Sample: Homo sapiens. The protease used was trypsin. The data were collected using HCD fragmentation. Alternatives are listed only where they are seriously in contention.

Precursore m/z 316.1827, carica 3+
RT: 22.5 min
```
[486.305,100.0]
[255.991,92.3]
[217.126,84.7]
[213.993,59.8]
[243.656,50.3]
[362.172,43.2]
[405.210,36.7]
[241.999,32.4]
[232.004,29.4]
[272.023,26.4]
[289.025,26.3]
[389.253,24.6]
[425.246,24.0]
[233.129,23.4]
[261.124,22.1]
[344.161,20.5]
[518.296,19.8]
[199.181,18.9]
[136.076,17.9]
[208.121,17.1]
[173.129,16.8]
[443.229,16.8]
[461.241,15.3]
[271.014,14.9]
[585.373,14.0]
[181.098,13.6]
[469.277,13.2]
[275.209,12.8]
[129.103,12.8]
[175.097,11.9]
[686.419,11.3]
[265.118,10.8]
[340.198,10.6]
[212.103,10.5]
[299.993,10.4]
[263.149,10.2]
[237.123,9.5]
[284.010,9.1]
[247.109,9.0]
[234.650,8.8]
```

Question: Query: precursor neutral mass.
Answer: A neutral mass of 945.526 Da follows from (m/z − 1.00728) × 3.

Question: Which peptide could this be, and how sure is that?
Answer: PYTVPNKK, 0.99

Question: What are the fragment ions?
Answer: 129.103: y1-H2O; 136.076: imm. Y; 212.103: PN internal; 233.129: a2; 237.123: YT-CO internal; 243.656: y4++; 247.109: YT-H2O internal; 261.124: b2; 265.118: YT internal; 275.209: y2; 340.198: PNK internal; 344.161: b3-H2O; 362.172: b3; 389.253: y3; 425.246: y7++; 443.229: b4-H2O; 461.241: b4; 469.277: y4-NH3; 486.305: y4; 585.373: y5; 686.419: y6

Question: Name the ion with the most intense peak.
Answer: Ion y4 is the peak at m/z 486.305: the last 4 residues (PNKK), charge 1+.